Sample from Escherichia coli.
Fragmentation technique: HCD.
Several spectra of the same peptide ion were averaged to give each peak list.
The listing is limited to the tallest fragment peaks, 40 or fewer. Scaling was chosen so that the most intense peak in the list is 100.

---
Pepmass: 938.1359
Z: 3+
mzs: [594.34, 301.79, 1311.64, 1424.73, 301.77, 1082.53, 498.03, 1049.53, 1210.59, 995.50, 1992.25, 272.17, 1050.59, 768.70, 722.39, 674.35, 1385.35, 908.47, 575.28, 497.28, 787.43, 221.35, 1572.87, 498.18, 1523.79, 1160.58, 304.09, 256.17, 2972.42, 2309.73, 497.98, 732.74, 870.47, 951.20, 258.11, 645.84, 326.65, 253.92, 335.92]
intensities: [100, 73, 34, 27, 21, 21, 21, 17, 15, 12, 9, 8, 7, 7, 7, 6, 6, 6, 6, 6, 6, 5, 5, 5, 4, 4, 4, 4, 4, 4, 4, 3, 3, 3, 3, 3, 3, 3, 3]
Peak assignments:
mz,ion
258.11,internal EQ
272.17,y2
497.28,y4
594.34,y5
722.39,y6
908.47,y7
995.50,y8
1049.53,y18^2
1082.53,y9
1210.59,y10
1311.64,y11
1424.73,y12
1523.79,y13
Assignment: H(ph)EVIRFGLEQVLTQSSWQPPQPR
Confidence in the match: near certain
Alternatives: -
Share of listed intensity explained: 54% | Cleavages seen: 12 of 22